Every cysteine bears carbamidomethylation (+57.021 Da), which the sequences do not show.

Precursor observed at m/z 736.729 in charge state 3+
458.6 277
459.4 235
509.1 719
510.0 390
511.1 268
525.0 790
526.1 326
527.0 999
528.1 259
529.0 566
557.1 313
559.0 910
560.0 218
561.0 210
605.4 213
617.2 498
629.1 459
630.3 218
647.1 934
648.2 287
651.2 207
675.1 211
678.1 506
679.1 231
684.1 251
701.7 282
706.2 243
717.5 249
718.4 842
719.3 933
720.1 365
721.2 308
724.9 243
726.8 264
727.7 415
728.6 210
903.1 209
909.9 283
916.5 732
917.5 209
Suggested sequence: VPLKPSLSAQAAEPATQQPM[Oxidation]K
Confidence: long shot, 30%
Next best: n/a
Observed mass: 2207.165 Da
Fragment matches:
458.6 277 n/a
459.4 235 n/a
509.1 719 n/a
510.0 390 n/a
511.1 268 n/a
525.0 790 n/a
526.1 326 n/a
527.0 999 n/a
528.1 259 n/a
529.0 566 n/a
557.1 313 n/a
559.0 910 y10++
560.0 218 n/a
561.0 210 n/a
605.4 213 b6-NH3
617.2 498 n/a
629.1 459 n/a
630.3 218 n/a
647.1 934 b13++ or y5
648.2 287 n/a
651.2 207 n/a
675.1 211 n/a
678.1 506 n/a
679.1 231 n/a
684.1 251 n/a
701.7 282 n/a
706.2 243 n/a
717.5 249 b7-H2O
718.4 842 n/a
719.3 933 n/a
720.1 365 n/a
721.2 308 n/a
724.9 243 n/a
726.8 264 n/a
727.7 415 n/a
728.6 210 n/a
903.1 209 n/a
909.9 283 b18++
916.5 732 y8
917.5 209 y8 13C

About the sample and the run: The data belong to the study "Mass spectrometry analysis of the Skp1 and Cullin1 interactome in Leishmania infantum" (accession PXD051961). Organism: Leishmania infantum. Affinity purification–mass spectrometry was used to define the interactomes of the Cullin-1-RING ligase components SKP1 and CUL1 in Leishmania infantum promastigotes. Lines expressing endogenously tagged 3xmyc-mCherry::SKP1 or 3xmyc-mCherry::CUL1 (three replicates each) were immunoprecipitated with anti-myc beads and compared to the untagged parental Cas9 T7 line (two replicates) as a negative control. Conditions of this sample: material: promastigote cells; genotype: 3xmyc-mCherry::SKP1 tagged; treatment: anti-myc pull-down, bait SKP1; extract: anti-myc immunoprecipitate, on-bead tryptic digest. Enzyme used for proteolysis: trypsin. Peptides were fragmented with CID and the spectra were recorded on LTQ Orbitrap Velos. MS2 resolution: low (0.5 m/z tolerance).